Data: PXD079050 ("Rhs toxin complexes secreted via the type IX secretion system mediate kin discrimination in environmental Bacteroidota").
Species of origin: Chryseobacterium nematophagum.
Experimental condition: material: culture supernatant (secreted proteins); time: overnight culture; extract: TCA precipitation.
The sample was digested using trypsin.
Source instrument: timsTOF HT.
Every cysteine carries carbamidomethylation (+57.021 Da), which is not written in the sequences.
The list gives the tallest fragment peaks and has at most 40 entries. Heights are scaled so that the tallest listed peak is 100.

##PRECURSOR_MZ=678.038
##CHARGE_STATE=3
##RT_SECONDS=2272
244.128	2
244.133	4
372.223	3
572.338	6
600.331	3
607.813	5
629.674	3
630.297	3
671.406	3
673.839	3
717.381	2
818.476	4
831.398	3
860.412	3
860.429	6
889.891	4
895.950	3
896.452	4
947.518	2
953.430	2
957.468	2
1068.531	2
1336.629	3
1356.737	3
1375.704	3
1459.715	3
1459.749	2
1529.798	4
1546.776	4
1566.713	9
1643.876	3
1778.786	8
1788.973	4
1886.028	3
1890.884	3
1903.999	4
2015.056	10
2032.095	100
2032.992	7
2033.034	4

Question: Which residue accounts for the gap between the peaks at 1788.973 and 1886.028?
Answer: The distance between the peaks is 97.055, which fits the residue mass of proline (P), 97.053.

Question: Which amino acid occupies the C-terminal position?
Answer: Glutamine [Q].

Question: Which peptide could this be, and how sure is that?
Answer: KLNFNENPKEFVSIKPQ, probability 0.99

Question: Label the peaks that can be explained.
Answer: 244.13 -> y2+ | 372.22 -> y3+ | 572.34 -> y5+ | 607.81 -> b10++ | 671.41 -> y6+ | 818.48 -> y7+ | 860.43 -> b7+ | 895.95 -> y15++ | 896.45 -> y15++ iso1 | 947.52 -> y8+ | 957.47 -> b8+ | 1068.53 -> b9-NH3+ | 1529.80 -> y13+ | 1788.97 -> b15+ | 1886.03 -> b16+ | 1904.00 -> y16+ | 2032.10 -> p+

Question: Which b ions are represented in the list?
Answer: b7, b8, b10, b15 and b16.

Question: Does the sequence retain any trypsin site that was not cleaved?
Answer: The missed-cleavage count is 2, with no cut after K1 and K9.

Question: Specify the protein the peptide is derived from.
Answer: LysR family transcriptional regulator (D1631_04525, A0A3M7TE36), residues 300 to 316.

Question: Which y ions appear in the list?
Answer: y2, y3, y5, y6, y7, y8, y13, y15 and y16.